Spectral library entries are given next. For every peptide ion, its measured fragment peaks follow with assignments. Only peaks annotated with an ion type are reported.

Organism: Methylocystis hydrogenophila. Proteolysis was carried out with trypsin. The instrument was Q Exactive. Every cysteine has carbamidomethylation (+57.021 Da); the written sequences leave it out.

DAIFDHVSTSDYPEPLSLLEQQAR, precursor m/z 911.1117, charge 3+
pk 136.0758 404 = imm. Y
pk 175.1191 148 = y1
pk 183.1492 270 = PL-CO internal
pk 199.1080 196 = PE-CO internal
pk 201.1236 68 = LS internal
pk 211.1441 151 = PL internal
pk 227.1027 340 = PE internal
pk 246.1566 76 = y2
pk 280.1657 143 = PLS-H2O internal
pk 298.1753 129 = PLS internal
pk 300.1550 80 = b3
pk 324.1559 74 = PEP internal
pk 374.2156 56 = y3
pk 502.2755 199 = y4
pk 568.8257 64 = y10-H2O^2+
pk 577.8297 261 = y10^2+
pk 631.3159 467 = y5
pk 699.3067 202 = b6
pk 744.3999 467 = y6
pk 770.3823 78 = a7
pk 798.3779 316 = b7
pk 857.4867 251 = y7
pk 885.4104 100 = b8
pk 944.5167 608 = y8
pk 968.4461 52 = b9-H2O
pk 1057.6057 146 = y9
pk 1154.6542 999 = y10
pk 1170.5144 61 = b11-H2O
pk 1188.5149 558 = b11
pk 1283.6969 144 = y11
pk 1323.5922 128 = a12
pk 1333.5833 55 = b12-H2O
pk 1351.5841 476 = b12
pk 1380.7452 227 = y12
pk 1577.6782 262 = b14
Confidence: confident

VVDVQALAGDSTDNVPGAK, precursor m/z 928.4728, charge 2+
pk 130.0860 25 = y1-NH3
pk 147.1126 40 = y1
pk 171.1491 95 = a2
pk 187.1076 75 = VD-CO internal
pk 199.1440 86 = b2
pk 200.1029 34 = QA internal
pk 215.1028 64 = VD internal
pk 218.1501 27 = y2
pk 226.1183 53 = PGA internal
pk 228.1342 65 = VQ internal
pk 275.1713 58 = y3
pk 299.1719 60 = VQA internal
pk 313.1863 41 = QAL internal
pk 314.1707 408 = b3
pk 343.1616 92 = DVQ internal
pk 354.2136 36 = y4-H2O
pk 372.2240 999 = y4
pk 385.2466 108 = a4
pk 412.2576 34 = VQAL internal
pk 413.2392 87 = b4
pk 414.1974 121 = DVQA internal
pk 442.2304 65 = VDVQ internal
pk 471.2916 56 = y5
pk 585.3352 89 = y6
pk 612.3362 169 = b6
pk 700.3654 34 = y7
pk 725.4171 54 = b7
pk 796.4595 45 = b8
pk 801.4080 39 = y8
pk 888.4412 127 = y9
pk 1003.4702 81 = y10
pk 1042.4840 25 = y11-H2O
pk 1043.4691 26 = y11-NH3
pk 1060.4895 525 = y11
pk 1131.5270 456 = y12
pk 1244.6108 257 = y13
pk 1315.6476 281 = y14
pk 1426.6836 63 = y15-NH3
pk 1443.7073 103 = y15
pk 1484.7170 32 = b15
pk 1657.8029 26 = y17
Confidence: confident

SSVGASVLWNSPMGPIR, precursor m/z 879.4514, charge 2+
pk 169.0972 54 = SV-H2O internal
pk 175.0712 46 = b2
pk 175.1192 113 = y1
pk 187.1070 64 = SV internal
pk 216.0980 56 = GAS internal
pk 228.1343 48 = VGA internal
pk 256.1294 157 = b3-H2O
pk 313.1510 52 = b4-H2O
pk 315.1673 87 = SVGA internal
pk 331.1620 90 = b4
pk 374.2030 41 = a5
pk 384.1875 120 = b5-H2O
pk 385.2560 63 = y3
pk 402.1989 92 = b5
pk 442.2786 102 = y4
pk 471.2188 116 = b6-H2O
pk 489.2303 47 = b6
pk 570.2905 144 = b7-H2O
pk 573.3135 35 = y5
pk 588.2962 67 = b7
pk 653.3410 38 = y6-NH3
pk 670.3708 391 = y6
pk 683.3749 81 = b8-H2O
pk 701.3864 35 = b8
pk 757.4039 343 = y7
pk 854.4178 69 = y8-NH3
pk 870.4531 33 = precursor-H2O^2+
pk 871.4463 597 = y8
pk 1040.5044 80 = y9-NH3
pk 1057.5251 999 = y9
pk 1153.5824 44 = y10-NH3
pk 1170.6099 932 = y10
pk 1269.6782 234 = y11
pk 1339.6857 39 = y12-NH3
pk 1356.7096 417 = y12
pk 1427.7522 68 = y13
pk 1484.7723 175 = y14
Confidence: confident

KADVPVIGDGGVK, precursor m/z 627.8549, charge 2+
pk 101.1078 55 = a1
pk 129.1024 495 = y1-H2O
pk 130.0863 98 = y1-NH3
pk 143.1181 70 = IG-CO internal
pk 147.1128 180 = y1
pk 169.1338 29 = VP-CO internal
pk 171.1128 63 = IG internal
pk 182.1294 32 = b2-H2O
pk 183.1136 35 = b2-NH3
pk 185.1649 197 = VI-CO internal
pk 197.1288 34 = VP internal
pk 200.1395 80 = b2
pk 213.1599 79 = VI internal
pk 270.1815 32 = VIG internal
pk 286.1405 34 = ADV internal
pk 297.1558 69 = b3-H2O
pk 298.1405 68 = b3-NH3
pk 315.1659 161 = b3
pk 360.2237 174 = y4
pk 386.2401 185 = a4
pk 396.2258 42 = b4-H2O
pk 397.2104 41 = b4-NH3
pk 414.2351 267 = b4
pk 532.2731 144 = y6
pk 610.3545 28 = b6
pk 618.8462 32 = precursor-H2O^2+
pk 619.3458 82 = precursor-NH3^2+
pk 645.3572 108 = y7
pk 744.4235 52 = y8
pk 823.4680 33 = y9-H2O
pk 841.4777 999 = y9
pk 895.4831 41 = b9
pk 940.5491 115 = y10
pk 1009.5311 51 = b11
pk 1055.5726 164 = y11
pk 1108.5988 34 = b12
pk 1126.6105 159 = y12
Confidence: confident